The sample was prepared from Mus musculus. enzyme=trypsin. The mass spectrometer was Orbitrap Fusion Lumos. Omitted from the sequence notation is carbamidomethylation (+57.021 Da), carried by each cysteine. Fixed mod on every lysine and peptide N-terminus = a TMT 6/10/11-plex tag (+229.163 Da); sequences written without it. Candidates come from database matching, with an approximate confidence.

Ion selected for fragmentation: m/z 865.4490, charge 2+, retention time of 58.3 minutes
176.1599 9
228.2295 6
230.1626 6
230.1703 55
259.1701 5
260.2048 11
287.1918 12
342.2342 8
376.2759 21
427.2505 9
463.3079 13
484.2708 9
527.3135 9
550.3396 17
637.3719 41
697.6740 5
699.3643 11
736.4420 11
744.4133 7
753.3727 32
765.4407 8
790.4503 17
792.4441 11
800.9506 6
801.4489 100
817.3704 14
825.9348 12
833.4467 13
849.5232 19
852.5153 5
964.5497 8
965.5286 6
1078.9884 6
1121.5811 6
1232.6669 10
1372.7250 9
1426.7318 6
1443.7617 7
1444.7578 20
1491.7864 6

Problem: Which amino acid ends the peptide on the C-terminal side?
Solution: K = lysine.

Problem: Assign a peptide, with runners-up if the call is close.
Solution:
  GM[+15.9949]GGAM[+15.9949]DLVSSSK (99%)

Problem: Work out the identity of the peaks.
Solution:
| m/z | ion |
|---|---|
| 230.1703 | tag ion |
| 287.1918 | b1 |
| 376.2759 | y1 |
| 427.2505 | b3-64 |
| 463.3079 | y2 |
| 484.2708 | b4-64 |
| 550.3396 | y3 |
| 637.3719 | y4 |
| 736.4420 | y5 |
| 817.3704 | b7-64 |
| 833.4467 | parent-64^2 |
| 849.5232 | y6 |
| 964.5497 | y7 |
| 1232.6669 | y11-64 |